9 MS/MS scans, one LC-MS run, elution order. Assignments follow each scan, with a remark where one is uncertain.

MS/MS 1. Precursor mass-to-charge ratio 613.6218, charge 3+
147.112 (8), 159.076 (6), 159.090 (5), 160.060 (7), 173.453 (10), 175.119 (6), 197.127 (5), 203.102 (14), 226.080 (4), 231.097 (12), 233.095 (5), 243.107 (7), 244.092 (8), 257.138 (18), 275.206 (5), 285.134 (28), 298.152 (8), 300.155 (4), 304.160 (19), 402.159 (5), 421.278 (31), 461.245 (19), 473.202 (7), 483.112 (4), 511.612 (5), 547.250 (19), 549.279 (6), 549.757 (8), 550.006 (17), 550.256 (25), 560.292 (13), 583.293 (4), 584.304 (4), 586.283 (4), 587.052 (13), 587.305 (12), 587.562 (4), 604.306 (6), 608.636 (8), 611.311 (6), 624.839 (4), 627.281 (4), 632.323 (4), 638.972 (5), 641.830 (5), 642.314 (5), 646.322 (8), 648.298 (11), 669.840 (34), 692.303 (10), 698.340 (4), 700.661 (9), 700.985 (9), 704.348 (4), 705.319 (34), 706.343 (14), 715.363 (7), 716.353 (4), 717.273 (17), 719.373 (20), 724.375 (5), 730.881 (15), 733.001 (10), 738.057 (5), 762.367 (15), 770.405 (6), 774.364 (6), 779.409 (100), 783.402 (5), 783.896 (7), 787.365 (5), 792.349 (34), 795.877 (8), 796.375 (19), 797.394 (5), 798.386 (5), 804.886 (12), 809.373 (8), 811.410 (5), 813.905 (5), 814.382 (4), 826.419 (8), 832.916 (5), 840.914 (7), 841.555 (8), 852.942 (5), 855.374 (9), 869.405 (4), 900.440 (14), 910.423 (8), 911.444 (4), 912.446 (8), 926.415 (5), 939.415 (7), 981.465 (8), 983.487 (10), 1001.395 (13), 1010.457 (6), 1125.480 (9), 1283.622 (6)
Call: not identified

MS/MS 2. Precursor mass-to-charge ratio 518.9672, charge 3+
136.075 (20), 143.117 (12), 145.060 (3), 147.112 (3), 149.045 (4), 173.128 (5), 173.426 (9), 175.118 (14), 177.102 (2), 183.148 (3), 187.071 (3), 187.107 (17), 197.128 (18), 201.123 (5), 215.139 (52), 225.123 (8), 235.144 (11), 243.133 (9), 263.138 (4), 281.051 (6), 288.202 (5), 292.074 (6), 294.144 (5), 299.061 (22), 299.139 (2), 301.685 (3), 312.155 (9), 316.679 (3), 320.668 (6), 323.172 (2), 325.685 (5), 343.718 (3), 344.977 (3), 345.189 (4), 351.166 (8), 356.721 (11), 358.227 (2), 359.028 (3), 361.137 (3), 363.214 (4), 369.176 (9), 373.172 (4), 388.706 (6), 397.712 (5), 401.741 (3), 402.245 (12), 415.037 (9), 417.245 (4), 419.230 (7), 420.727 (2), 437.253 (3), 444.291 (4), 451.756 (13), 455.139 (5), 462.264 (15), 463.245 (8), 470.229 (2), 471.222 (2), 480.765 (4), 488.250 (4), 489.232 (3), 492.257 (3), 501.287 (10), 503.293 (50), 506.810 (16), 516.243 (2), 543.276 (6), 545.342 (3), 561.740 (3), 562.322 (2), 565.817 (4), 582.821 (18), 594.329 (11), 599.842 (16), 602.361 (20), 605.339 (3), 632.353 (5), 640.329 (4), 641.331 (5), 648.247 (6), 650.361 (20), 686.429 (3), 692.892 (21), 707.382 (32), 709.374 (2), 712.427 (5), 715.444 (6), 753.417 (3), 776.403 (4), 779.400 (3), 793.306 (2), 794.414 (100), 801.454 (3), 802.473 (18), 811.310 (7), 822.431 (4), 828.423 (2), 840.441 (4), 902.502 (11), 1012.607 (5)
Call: GIK(+58.01)GEPISIGKLER
Confidence: leaning
Other possibilities: none close
Peak identities: a2 (143.12), y1 (175.12), b5-H2O²⁺ (263.14), y5²⁺ (301.69), b6-NH3²⁺ (312.16), b6²⁺ (320.67), y6²⁺ (358.23), internal K(+58.01)GE (373.17), y7²⁺ (401.74), y3 (417.25), b8²⁺ (420.73), y12³⁺ (462.26), y9²⁺ (506.81), b5 (543.28), y4 (545.34), y10-H2O²⁺ (562.32), y11²⁺ (599.84), y5 (602.36), b6 (640.33), y12²⁺ (692.89), y6 (715.44), b7 (753.42), y7 (802.47), b8-H2O (822.43), b8 (840.44), y9 (1012.61)

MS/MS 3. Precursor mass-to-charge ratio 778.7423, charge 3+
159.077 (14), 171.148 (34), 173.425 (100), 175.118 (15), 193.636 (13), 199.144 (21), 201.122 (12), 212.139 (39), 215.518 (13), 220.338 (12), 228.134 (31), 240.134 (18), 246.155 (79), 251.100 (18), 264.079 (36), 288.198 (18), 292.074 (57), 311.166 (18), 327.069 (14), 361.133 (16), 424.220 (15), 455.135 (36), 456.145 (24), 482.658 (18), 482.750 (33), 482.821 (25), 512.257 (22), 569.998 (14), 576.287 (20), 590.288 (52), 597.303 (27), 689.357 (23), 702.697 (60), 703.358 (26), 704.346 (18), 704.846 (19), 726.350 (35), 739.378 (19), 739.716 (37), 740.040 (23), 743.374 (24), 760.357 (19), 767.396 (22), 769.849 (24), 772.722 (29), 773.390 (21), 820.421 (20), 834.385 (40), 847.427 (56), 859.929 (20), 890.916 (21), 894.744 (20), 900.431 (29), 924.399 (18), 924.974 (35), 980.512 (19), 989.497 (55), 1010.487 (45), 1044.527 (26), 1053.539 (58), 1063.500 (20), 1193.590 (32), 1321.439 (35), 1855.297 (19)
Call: VQKENTIIVDGFGEKSNIDAR at M+1
Confidence: fairly confident
Other possibilities: none close
Chemical formula: C100H165N29O35
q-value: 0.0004
Protein's organism: [Clostridium] asparagiforme
Peak identities: y1 (175.12), b2 (228.13), y2 (246.16), y11²⁺ (597.30), y19³⁺ (702.70), y13²⁺ (704.35), y13²⁺ isotope (704.85), y17²⁺ (924.97), y9 (989.50), b19²⁺ (1044.53), y19²⁺ (1053.54), y11 (1193.59)

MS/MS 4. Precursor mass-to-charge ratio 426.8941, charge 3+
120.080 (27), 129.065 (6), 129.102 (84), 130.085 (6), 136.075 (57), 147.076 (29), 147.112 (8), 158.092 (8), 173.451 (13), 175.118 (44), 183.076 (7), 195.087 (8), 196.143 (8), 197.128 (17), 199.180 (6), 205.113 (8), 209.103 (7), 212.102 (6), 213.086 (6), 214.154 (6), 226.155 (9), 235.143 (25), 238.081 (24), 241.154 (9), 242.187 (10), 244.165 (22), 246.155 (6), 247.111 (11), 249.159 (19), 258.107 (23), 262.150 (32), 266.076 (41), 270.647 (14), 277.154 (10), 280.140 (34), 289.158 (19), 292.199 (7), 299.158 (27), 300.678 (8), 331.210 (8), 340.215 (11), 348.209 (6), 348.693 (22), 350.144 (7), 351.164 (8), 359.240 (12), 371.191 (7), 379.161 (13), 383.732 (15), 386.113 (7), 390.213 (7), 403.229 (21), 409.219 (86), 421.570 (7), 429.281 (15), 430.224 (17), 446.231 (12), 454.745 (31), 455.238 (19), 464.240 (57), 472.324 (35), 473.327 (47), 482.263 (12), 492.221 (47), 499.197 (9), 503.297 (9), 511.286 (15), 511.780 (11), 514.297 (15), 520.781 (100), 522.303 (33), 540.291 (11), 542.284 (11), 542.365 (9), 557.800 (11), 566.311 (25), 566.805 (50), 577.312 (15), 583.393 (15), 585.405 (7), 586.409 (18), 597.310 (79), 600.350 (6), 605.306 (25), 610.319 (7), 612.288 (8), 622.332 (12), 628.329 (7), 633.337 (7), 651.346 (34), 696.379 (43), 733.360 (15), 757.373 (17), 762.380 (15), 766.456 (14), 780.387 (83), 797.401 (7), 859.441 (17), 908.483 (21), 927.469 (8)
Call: unidentified

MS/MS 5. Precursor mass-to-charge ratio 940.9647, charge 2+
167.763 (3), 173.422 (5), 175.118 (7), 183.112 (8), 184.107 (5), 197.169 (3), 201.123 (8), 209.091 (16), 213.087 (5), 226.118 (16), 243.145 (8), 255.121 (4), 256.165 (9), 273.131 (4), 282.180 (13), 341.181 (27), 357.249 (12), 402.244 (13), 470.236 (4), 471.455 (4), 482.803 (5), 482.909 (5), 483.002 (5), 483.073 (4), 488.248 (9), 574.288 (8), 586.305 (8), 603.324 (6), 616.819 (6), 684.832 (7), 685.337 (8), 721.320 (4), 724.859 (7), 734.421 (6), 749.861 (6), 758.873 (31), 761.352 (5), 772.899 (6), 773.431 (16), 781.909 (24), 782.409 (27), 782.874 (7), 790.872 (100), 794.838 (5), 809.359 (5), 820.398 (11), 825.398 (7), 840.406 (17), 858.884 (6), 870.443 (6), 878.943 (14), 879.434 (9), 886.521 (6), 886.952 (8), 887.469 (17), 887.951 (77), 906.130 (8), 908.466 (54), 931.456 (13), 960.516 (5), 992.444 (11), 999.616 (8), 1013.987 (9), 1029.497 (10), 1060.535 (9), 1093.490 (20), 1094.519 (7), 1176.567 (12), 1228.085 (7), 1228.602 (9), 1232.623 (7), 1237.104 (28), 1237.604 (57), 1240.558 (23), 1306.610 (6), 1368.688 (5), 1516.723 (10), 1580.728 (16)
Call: VTVPDKFTGDVM(+15.99)GDLNR at M+1
Confidence: confident
Other possibilities: none close
Chemical formula: C80H130N22O28S
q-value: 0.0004
Peak identities: y1 (175.12), b2-H2O (183.11), b2 (201.12), b3-H2O (282.18), internal PDK (341.18), y3 (402.24), internal PDKF (488.25), y5 (574.29), y12²⁺ (684.83), y12²⁺ isotope (685.34), y6 (721.32), y14-CH4SO²⁺ (758.87), y14²⁺ (790.87), y7 (820.40), y15²⁺ (840.41), precursor-CH4SO²⁺ (908.47), precursor-H2O²⁺ (931.46), y9 (992.44), y10-CH4SO (1029.50), b10 (1060.54), y10 (1093.49), y11-CH4SO (1176.57), y11 (1240.56), b12 (1306.61), y14 (1580.73)

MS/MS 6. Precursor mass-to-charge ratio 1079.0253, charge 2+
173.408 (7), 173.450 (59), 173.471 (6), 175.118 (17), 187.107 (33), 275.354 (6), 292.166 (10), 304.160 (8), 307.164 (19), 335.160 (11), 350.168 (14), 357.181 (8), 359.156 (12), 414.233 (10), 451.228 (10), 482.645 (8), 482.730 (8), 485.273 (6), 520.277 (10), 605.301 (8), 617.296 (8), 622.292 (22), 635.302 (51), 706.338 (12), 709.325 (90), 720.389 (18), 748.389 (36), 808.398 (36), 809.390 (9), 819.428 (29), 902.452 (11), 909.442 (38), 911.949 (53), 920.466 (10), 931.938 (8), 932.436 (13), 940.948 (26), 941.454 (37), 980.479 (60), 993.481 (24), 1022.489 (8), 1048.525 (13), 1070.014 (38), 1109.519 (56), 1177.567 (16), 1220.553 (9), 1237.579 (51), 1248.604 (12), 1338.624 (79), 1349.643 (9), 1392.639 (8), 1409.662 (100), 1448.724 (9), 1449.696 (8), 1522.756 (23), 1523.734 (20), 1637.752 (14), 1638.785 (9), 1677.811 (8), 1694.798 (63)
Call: IYK(+58.01)GDIATQEATVSGNFER
Confidence: doubtful
Other possibilities: none close
Peak identities: y1 (175.12), internal VS (187.11), y2 (304.16), internal YK(+58.01) (350.17), internal K(+58.01)GD (359.16), internal IATQ (414.23), y3 (451.23), b4 (520.28), b5-H2O (617.30), y5 (622.29), b5 (635.30), y6 (709.33), a6 (720.39), b6 (748.39), y7 (808.40), b7 (819.43), b8-H2O (902.45), y8 (909.44), b8 (920.47), y17-H2O²⁺ (931.94), y17-NH3²⁺ (932.44), y17²⁺ (940.95), y17²⁺ isotope (941.45), y9 (980.48), y18²⁺ (1022.49), b9 (1048.53), precursor-H2O²⁺ (1070.01), y10 (1109.52), b10 (1177.57), y11-NH3 (1220.55), y11 (1237.58), b11 (1248.60), y12 (1338.62), b12 (1349.64), y13-NH3 (1392.64), y13 (1409.66), b13 (1448.72), y14 (1522.76), y15 (1637.75), y16 (1694.80)

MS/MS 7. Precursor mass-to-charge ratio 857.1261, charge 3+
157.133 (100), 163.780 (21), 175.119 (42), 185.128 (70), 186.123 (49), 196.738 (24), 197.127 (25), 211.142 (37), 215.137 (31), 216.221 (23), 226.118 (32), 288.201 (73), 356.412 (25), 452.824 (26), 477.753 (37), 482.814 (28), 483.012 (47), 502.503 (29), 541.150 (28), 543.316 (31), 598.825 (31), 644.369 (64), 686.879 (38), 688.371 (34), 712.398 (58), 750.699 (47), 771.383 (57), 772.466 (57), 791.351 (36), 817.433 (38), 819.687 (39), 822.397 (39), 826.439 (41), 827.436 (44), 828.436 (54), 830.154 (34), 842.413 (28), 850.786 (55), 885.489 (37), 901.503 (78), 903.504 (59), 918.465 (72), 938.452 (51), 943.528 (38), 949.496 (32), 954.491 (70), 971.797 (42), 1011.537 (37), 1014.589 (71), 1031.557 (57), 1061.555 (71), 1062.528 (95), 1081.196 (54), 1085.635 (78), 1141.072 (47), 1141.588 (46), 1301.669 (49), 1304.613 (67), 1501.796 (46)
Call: IREEALNQIEASEALEKLNEIR at M+1
Confidence: confident
Other possibilities: none close
Chemical formula: C109H186N32O39
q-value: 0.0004
Protein's organism: [Clostridium] asparagiforme
Peak identities: y1 (175.12), y2 (288.20), b8²⁺ (477.75), y9²⁺ (543.32), b10²⁺ (598.83), y5 (644.37), y12²⁺ (686.88), b6 (712.40), y6 (772.47), b7 (826.44), b7 isotope (827.44), precursor-H2O³⁺ (850.79), y7 (901.50), b8 (954.49), y8 (1014.59), y9 (1085.64), b20²⁺ (1141.07), y20-NH3²⁺ (1141.59), y13 (1501.80)

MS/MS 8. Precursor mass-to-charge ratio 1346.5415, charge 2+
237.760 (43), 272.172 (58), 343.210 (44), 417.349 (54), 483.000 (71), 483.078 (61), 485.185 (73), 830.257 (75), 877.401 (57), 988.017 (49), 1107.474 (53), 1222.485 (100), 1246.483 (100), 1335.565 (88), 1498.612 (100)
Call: LSPEEEDDDYYLDDDFEEEAPR at M+1
Confidence: fairly confident
Other possibilities: none close
Chemical formula: C115H159N25O50
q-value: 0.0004
Protein's organism: Enterocloster citroniae
Peak identities: y2 (272.17), y3 (343.21), internal PEEE (485.19), y7 (877.40), y9 (1107.47), y10 (1222.49), y11 (1335.57), y12 (1498.61)

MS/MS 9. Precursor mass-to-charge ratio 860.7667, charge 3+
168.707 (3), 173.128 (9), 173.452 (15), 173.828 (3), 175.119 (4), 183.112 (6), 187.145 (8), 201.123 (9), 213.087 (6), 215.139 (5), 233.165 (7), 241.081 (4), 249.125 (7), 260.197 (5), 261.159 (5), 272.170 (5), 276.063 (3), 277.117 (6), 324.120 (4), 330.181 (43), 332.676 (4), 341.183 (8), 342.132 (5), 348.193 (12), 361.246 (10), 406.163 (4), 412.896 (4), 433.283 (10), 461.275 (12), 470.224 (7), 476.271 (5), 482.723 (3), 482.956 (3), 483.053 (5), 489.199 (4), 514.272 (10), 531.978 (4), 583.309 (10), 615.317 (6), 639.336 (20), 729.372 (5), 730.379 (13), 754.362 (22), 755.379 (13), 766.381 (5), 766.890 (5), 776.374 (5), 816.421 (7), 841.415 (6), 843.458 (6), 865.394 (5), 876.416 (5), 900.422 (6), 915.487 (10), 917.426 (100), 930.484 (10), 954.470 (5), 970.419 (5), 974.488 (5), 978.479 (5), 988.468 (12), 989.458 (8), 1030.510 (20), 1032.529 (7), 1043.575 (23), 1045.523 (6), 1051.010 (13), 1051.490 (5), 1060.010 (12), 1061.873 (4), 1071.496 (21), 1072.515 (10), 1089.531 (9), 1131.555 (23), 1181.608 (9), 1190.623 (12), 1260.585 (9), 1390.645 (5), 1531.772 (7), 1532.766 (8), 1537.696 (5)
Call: VTFLPDKEIFEETIYDYDTLK at M+1
Confidence: confident
Other possibilities: none close
Chemical formula: C121H179N23O39
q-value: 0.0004
Protein's organism: Enterocloster hominis
Peak identities: a2 (173.13), b2-H2O (183.11), internal TI-CO (187.15), b2 (201.12), internal PD (213.09), internal TI (215.14), internal FL-CO (233.17), internal TF (249.13), y2 (260.20), internal FL (261.16), internal FE (277.12), b3-H2O (330.18), internal PDK (341.18), b3 (348.19), y3 (361.25), internal FEE (406.16), a4 (433.28), b4 (461.28), internal PDKE (470.22), y4 (476.27), internal PDKEI (583.31), y5 (639.34), internal PDKEIF (730.38), y6 (754.36), b13-H2O²⁺ (766.38), b13-NH3²⁺ (766.89), y7 (917.43), b8 (930.48), y8 (1030.51), b9 (1043.58), y17-H2O²⁺ (1051.01), y17-NH3²⁺ (1051.49), y17²⁺ (1060.01), y9 (1131.56), y10 (1260.59), b13-H2O (1531.77), b13-NH3 (1532.77)

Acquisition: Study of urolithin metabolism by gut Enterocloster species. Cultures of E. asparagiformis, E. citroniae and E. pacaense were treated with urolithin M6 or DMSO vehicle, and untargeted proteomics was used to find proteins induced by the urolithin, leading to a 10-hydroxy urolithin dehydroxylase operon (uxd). Sample conditions: material: cell lysate; treatment: vehicle (DMSO); time: 4 h. The proteins were cleaved with trypsin. The data come from Orbitrap Fusion.